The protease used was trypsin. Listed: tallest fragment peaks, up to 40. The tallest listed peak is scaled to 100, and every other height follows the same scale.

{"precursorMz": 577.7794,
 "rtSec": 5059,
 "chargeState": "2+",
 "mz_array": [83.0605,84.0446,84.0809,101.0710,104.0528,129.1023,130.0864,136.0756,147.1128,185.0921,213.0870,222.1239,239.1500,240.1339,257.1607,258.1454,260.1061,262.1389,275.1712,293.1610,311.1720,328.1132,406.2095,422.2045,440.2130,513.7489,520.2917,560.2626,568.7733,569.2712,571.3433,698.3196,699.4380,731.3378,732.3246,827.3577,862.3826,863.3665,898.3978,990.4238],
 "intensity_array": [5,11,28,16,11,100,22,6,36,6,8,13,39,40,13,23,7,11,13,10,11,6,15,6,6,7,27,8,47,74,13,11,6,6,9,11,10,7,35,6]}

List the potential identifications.
QKAEEYMQK
Reliability: 99%

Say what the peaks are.
y1-H2O (129.1023), y4 (569.2712), p-H2O(2+) (568.7733), b2-NH3 (240.1339), b2-H2O (239.1500), y1 (147.1128), y7 (898.3978), Imm-K-NH3 (84.0809), y2-NH3 (258.1454), y1-NH3 (130.0864), a1 (101.0710), y3 (406.2095), y2 (275.1712), b2 (257.1607), Imm-M (104.0528), Imm-E-H2O (84.0446), y5 (698.3196), y6 (827.3577), b3-NH3 (311.1720), b7-H2O (862.3826), b6-NH3 (732.3246), y8(2+) (513.7489), internal-MQ (260.1061), b7-NH3 (863.3665), b6-H2O (731.3378), b4-NH3 (440.2130), Imm-Y (136.0756)

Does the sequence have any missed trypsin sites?
1 missed, following K2.

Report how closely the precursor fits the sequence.
A theoretical m/z of 577.7792 puts the error at +0.4 ppm.